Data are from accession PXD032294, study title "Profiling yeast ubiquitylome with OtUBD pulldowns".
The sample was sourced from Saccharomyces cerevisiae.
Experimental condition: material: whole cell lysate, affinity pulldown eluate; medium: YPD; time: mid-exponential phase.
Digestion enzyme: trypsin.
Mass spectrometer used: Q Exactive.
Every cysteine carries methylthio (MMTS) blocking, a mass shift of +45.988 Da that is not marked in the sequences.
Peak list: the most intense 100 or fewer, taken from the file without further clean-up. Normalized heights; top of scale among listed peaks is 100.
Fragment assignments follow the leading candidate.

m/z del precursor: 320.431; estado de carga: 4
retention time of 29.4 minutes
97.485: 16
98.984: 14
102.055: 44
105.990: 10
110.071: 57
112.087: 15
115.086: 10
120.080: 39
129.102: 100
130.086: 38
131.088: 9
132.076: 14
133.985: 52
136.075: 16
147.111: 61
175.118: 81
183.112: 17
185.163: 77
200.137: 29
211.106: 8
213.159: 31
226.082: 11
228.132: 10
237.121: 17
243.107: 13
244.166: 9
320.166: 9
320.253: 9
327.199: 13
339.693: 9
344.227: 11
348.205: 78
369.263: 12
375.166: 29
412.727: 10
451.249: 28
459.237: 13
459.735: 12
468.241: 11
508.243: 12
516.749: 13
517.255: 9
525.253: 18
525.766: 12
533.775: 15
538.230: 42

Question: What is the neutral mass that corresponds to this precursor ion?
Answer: Neutral mass = 4 × (m/z − 1.00728) = 1277.695 Da.

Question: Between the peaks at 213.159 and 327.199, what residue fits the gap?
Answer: The difference is 114.040, which corresponds to asparagine (N), residue mass 114.043.

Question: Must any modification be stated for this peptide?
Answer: Negative.

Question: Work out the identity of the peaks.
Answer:
102.06: imm(E)
110.07: imm(H)
112.09: imm(R-17)
175.12: y1
185.16: a2
213.16: b2
327.20: b3
339.69: y5-17^2
348.21: y5^2
412.73: y6^2
451.25: y3-17
468.24: y7-17^2
533.78: y8^2

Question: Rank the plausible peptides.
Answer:
- VLNQENIHRR, 99%

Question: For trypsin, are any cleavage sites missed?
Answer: It contains 1, located after R9.

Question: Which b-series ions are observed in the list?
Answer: b2 and b3.

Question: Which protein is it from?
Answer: Clathrin heavy chain (CHC1, P22137), residues 965 to 974.

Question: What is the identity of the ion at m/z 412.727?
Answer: mz=412.727; ion=y6^2; description=the last 6 residues (ENIHRR), charge 2+